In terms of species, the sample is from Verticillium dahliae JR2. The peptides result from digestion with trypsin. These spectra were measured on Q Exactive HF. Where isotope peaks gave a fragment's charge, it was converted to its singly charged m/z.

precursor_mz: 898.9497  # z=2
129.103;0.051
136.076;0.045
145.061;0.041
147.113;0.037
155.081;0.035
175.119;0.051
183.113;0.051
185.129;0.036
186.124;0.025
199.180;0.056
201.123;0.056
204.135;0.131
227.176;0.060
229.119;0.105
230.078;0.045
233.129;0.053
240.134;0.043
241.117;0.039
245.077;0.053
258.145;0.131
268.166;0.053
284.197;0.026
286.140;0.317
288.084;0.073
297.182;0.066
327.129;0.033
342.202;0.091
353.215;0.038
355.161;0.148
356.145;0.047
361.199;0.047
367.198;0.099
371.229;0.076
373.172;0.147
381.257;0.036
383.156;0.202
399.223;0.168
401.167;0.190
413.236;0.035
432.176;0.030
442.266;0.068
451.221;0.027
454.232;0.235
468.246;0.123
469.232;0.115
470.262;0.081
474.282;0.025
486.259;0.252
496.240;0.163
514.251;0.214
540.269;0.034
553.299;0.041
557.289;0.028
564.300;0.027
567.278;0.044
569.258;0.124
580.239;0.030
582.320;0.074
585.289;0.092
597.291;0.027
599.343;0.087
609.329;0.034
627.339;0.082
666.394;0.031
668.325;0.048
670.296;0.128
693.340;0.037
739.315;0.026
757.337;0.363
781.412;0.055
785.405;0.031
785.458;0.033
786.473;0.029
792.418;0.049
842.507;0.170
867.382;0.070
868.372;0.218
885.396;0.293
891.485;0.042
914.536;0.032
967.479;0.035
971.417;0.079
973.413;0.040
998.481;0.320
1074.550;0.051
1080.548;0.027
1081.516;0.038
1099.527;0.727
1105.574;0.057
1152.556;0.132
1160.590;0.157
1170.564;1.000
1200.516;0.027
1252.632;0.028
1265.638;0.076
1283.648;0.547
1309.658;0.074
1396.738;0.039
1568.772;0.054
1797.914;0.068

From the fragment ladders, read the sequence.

The precursor ion (m/z 898.9497, charge 2+) has a neutral mass of 1795.885 Da.

y series from the C-terminal end, starting value H2O + H+ (19.018):
y1 147.113: +128.095 = K
y2 204.135: +57.022 = G
y3 367.198: +163.063 = Y
y4 454.232: +87.034 = S
y5 569.258: +115.026 = D
y7 757.337: +188.079 = possibly G + M, or S + T (order not shown)
y8 885.396: +128.059 = Q
y9 998.481: +113.085 = L/I
y10 1099.527: +101.046 = T
y11 1170.564: +71.037 = A
y12 1283.648: +113.084 = L/I
y13 1396.738: +113.090 = L/I
y15 1568.772: +172.034 = possibly D + G (order not shown)
Gap from the last y ion to MH+: 228.12 = possibly D + L/I, or E + V (order not shown)

b series read N-terminus first; origin at a proton (1.007):
b2 229.119: +228.112 = possibly D + L/I, or E + V, or M + P (order not shown)
b4 401.167: +172.048 = possibly D + G (order not shown)
b5 514.251: +113.084 = L/I
b6 627.339: +113.088 = L/I

From these steps alone: [228.112][172.048]LLATLQ[188.079]DSYGK. Each L may be isoleucine.

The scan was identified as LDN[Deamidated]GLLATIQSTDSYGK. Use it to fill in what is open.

228.112: LD, 228.111 by calculation
172.048: N[Deamidated]G, 172.048 by calculation
188.079: ST, 188.080 by calculation
The whole peptide comes to 1795.884 Da, against 1795.885 measured.

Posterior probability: 98%
What each peak is:
  129.103 y(1)-H2O
  136.076 immonium Y
  147.113 y(1)
  185.129 int LA
  186.124 y(2)-H2O
  199.180 int LL-CO
  201.123 a(2)
  204.135 y(2)
  227.176 int LL
  229.119 b(2)
  284.197 int GLL
  286.140 int N[Deamidated]GL
  288.084 int DN[Deamidated]G
  367.198 y(3)
  373.172 a(4)
  383.156 b(4)-H2O
  399.223 int N[Deamidated]GLL
  401.167 b(4)
  432.176 int QSTD
  454.232 y(4)
  486.259 a(5)
  496.240 b(5)-H2O
  514.251 b(5)
  569.258 y(5)
  599.343 a(6)
  609.329 b(6)-H2O
  627.339 b(6)
  757.337 y(7)
  781.412 b(8)-H2O
  867.382 y(8)-H2O
  868.372 y(8)-NH3
  885.396 y(8)
  998.481 y(9)
  1081.516 y(10)-H2O
  1099.527 y(10)
  1152.556 y(11)-H2O
  1170.564 y(11)
  1265.638 y(12)-H2O
  1283.648 y(12)
  1396.738 y(13)
  1568.772 y(15)